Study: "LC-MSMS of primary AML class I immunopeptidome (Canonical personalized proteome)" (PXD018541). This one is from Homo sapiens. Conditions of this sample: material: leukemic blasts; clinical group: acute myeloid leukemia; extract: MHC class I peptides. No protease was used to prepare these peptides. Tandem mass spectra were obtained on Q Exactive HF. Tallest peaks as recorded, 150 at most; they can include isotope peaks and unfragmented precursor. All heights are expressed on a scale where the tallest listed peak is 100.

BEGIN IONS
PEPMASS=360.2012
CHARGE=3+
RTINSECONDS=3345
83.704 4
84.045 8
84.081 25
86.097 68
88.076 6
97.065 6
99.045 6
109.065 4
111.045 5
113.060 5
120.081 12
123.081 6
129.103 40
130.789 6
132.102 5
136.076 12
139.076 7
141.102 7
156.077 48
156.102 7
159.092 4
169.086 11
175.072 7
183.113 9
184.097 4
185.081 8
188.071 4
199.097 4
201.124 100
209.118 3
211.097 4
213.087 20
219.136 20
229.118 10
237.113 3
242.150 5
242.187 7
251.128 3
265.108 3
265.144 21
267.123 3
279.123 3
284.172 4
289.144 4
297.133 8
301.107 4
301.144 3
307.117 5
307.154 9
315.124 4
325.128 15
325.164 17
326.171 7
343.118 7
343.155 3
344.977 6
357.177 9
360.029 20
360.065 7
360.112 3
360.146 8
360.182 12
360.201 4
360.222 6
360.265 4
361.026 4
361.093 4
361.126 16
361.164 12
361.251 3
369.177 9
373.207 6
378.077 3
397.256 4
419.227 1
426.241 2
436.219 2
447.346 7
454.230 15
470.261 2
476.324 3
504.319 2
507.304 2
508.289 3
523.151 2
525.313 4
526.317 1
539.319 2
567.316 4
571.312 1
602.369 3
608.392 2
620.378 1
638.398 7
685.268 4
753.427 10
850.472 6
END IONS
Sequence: DLPDIQIKH
Certainty: 0.99
Other possibilities: none found
Molecular formula: C48H79N13O15; Calculated mass: 1077.5819 Da; Explained intensity: 40%; Backbone bonds with an ion: 7 of 8; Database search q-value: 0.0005; From protein: DNA-dependent protein kinase catalytic subunit (PRKDC, P78527); Stretches of unproven order: D1-L2
Peak identities: a2 201.12, L/I immonium 86.10, y1 156.08, K-17 immonium 84.08, PDIQ internal 454.23, b2 229.12, y6 753.43, DIQ internal 357.18, Q-17 immonium 84.05, y5 638.40, LPD internal 326.17, y7 850.47, PDIQI internal 567.32, y2 284.17, y3 397.26, y4 525.31, p^3 360.20, y4-17 508.29, y4-18 507.30, DIQI internal 470.26, y4 iso1 526.32